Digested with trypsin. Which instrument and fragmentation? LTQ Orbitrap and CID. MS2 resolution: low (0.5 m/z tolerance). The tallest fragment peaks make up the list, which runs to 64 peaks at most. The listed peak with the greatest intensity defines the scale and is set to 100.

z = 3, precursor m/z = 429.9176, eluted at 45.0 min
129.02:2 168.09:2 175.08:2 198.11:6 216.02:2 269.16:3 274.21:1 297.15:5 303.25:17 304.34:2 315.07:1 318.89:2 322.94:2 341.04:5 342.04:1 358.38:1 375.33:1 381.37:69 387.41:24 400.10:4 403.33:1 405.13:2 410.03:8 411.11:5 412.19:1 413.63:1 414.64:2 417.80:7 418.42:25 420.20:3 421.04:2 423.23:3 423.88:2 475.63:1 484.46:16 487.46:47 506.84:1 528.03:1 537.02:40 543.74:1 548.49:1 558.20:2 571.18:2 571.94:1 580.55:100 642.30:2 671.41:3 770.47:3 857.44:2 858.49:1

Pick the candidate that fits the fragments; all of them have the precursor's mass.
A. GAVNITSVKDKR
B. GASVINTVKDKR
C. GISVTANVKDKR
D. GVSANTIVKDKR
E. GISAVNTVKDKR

The answer is B, GASVINTVKDKR.

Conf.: firm, 99%
Peak identities:
mz,ion
580.55,y10(2+)
381.37,y10-18(3+)
487.46,y8(2+)
537.02,y9(2+)
418.42,y3
387.41,y10(3+)
303.25,y2
484.46,b10-18(2+)
410.03,b5-18
198.11,b3-18
297.15,b4-18
129.02,b2
175.08,y1